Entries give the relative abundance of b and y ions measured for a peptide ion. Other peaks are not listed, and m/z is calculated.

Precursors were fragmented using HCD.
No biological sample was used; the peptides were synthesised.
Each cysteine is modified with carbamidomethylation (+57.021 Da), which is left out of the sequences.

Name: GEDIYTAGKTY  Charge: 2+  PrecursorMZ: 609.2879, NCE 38
  182.081   12 (y1)
  187.071   54 (b2)
  283.129   13 (y2)
  302.098   100 (b3)
  411.224   10 (y3)
  415.182   2 (b4)
  468.245   14 (y4)
  539.282   12 (y5)
  640.330   13 (y6)
  803.393   12 (y7)
  916.477   1 (y8)
  1036.495   2 (b10)

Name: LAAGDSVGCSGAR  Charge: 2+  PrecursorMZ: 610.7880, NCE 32
  175.119   4 (y1)
  185.128   50 (b2)
  246.156   2 (y2)
  256.166   8 (b3)
  303.178   4 (y3)
  313.187   2 (b4)
  353.669   1 (y7 2+)
  390.210   7 (y4)
  397.185   2 (y8 2+)
  428.214   4 (b5)
  483.209   2 (y10 2+)
  515.246   2 (b6)
  518.727   3 (y11 2+)
  550.240   9 (y5)
  554.246   3 (y12 2+)
  607.262   100 (y6)
  614.314   1 (b7)
  706.330   29 (y7)
  793.362   47 (y8)
  908.389   21 (y9)
  965.411   55 (y10)
  1036.448   67 (y11)
  1107.485   14 (y12)

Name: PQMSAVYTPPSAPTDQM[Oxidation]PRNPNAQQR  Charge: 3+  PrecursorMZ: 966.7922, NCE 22
  175.119   1 (y1)
  226.119   20 (b2)
  357.159   12 (b3)
  444.191   7 (b4)
  515.228   13 (b5)
  540.786   1 (y9 2+)
  614.297   25 (b6)
  614.304   25 (y10 2+)
  678.333   6 (y11 2+)
  777.360   14 (b7)
  834.897   4 (y14 2+)
  870.416   1 (y15 2+)
  878.408   27 (b8)
  913.932   1 (y16 2+)
  962.458   8 (y17 2+)
  975.460   1 (b9)
  1010.984   100 (y18 2+)
  1061.508   33 (y19 2+)
  1143.040   37 (y20 2+)
  1192.574   13 (y21 2+)
  1228.093   4 (y22 2+)
  1230.582   1 (b12)
  1271.609   7 (y23 2+)
  1337.129   9 (y24 2+)
  1355.660   1 (y11)

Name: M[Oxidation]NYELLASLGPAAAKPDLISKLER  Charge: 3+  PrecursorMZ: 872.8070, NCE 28
  175.119   12 (y1)
  262.086   76 (b2)
  304.162   3 (y2)
  417.246   4 (y3)
  425.149   63 (b3)
  535.814   5 (y9 2+)
  545.341   2 (y4)
  554.192   40 (b4)
  599.861   7 (y10 2+)
  632.373   6 (y5)
  635.380   6 (y11 2+)
  667.276   25 (b5)
  670.898   5 (y12 2+)
  745.457   3 (y6)
  754.943   26 (y14 2+)
  780.360   13 (b6)
  783.454   63 (y15 2+)
  839.996   29 (y16 2+)
  851.397   6 (b7)
  858.541   12 (y7)
  883.512   62 (y17 2+)
  919.031   100 (y18 2+)
  938.429   3 (b8)
  975.573   71 (y19 2+)
  1032.115   41 (y20 2+)
  1051.513   2 (b9)
  1070.620   67 (y9)
  1096.636   43 (y21 2+)
  1100.588   2 (b21 2+)
  1108.534   2 (b10)
  1178.168   20 (y22 2+)
  1198.715   14 (y10)
  1235.189   7 (y23 2+)
  1269.753   14 (y11)
  1340.790   6 (y12)
  1411.827   2 (y13)
  1508.880   7 (y14)
  1565.901   10 (y15)
  1766.017   2 (y17)

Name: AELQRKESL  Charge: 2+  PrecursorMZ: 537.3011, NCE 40
  132.102   26 (y1)
  201.087   87 (b2)
  219.134   32 (y2)
  314.171   7 (b3)
  363.716   1 (b6 2+)
  380.719   23 (y6 2+)
  428.238   30 (b7 2+)
  437.261   31 (y7 2+)
  442.230   2 (b4)
  471.754   13 (b8 2+)
  476.271   10 (y4)
  501.783   11 (y8 2+)
  598.331   11 (b5)
  632.373   31 (y5)
  726.426   27 (b6)
  760.431   94 (y6)
  855.468   19 (b7)
  873.515   100 (y7)
  942.500   2 (b8)
  1002.558   14 (y8)

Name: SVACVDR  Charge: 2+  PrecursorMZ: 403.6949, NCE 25
  175.119   5 (y1)
  187.108   26 (b2)
  258.145   4 (b3)
  275.126   4 (y4 2+)
  290.146   2 (y2)
  310.645   9 (y5 2+)
  360.179   2 (y6 2+)
  389.214   10 (y3)
  549.245   17 (y4)
  620.282   100 (y5)

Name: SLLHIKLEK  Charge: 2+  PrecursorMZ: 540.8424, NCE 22
  147.113   48 (y1)
  201.123   44 (b2)
  276.155   13 (y2)
  314.207   14 (b3)
  384.242   41 (y6 2+)
  389.239   14 (y3)
  440.784   100 (y7 2+)
  451.266   25 (b4)
  467.790   7 (b8 2+)
  497.326   9 (y8 2+)
  517.334   19 (y4)
  564.350   18 (b5)
  630.419   32 (y5)
  692.445   9 (b6)
  767.477   59 (y6)
  805.529   10 (b7)
  880.561   29 (y7)
  934.572   32 (b8)

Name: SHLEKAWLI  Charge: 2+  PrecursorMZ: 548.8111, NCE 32
  132.102   12 (y1)
  225.098   100 (b2)
  245.186   19 (y2)
  338.182   24 (b3)
  426.722   9 (b7 2+)
  467.225   16 (b4)
  483.264   21 (b8 2+)
  505.295   14 (y8 2+)
  595.320   7 (b5)
  630.397   6 (y5)
  666.357   17 (b6)
  759.440   11 (y6)
  852.436   17 (b7)
  872.524   15 (y7)
  965.520   8 (b8)

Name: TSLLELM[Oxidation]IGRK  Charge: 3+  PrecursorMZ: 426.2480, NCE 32
  147.113   11 (y1)
  189.087   74 (b2)
  237.163   3 (y4 2+)
  302.171   7 (b3)
  303.214   6 (y2)
  310.681   18 (y5 2+)
  360.235   78 (y3)
  367.223   58 (y6 2+)
  415.255   5 (b4)
  431.744   43 (y7 2+)
  473.319   93 (y4)
  488.286   100 (y8 2+)
  544.298   3 (b5)
  544.828   32 (y9 2+)
  588.344   16 (y10 2+)
  620.355   66 (y5)
  657.382   2 (b6)
  733.439   71 (y6)
  862.482   68 (y7)
  975.566   22 (y8)